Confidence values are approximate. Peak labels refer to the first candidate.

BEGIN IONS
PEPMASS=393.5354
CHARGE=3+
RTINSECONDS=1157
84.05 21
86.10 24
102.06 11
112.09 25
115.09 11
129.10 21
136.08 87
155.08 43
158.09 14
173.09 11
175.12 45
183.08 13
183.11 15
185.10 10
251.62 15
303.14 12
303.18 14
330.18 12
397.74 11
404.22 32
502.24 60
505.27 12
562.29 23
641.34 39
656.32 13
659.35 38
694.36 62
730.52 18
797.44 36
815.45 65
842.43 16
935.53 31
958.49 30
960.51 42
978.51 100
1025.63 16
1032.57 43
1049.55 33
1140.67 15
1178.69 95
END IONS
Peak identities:
mz,ion
175.12,y1
303.18,y2
404.22,y3
505.27,y4
562.29,y5
659.35,y6
330.18,y6²⁺
815.45,y7
978.51,y8
1049.55,y9
158.09,y1-NH3
641.34,y6-H2O
797.44,y7-H2O
960.51,y8-H2O
183.08,b2-H2O
502.24,b4-H2O
251.62,b4-H2O²⁺
656.32,b6-H2O
102.06,a1
173.09,a2
155.08,PG internal
84.05,imm(E-H2O)
112.09,imm(R-NH3)
136.08,imm(Y)
Interpretation: EAYRPGTTQR
Est. probability: 0.99
PTMs: none; Calculated mass: 1177.5840 Da; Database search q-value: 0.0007; Taxon: Homo sapiens; Order not fixed by the main ion series: none

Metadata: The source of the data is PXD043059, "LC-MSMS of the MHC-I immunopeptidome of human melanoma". Sampled organism(s): Homo sapiens. Sample details: extract: MHC class I immunoprecipitated peptides. The spectra come from peptides that were not subjected to protease digestion. Source instrument: orbitrap.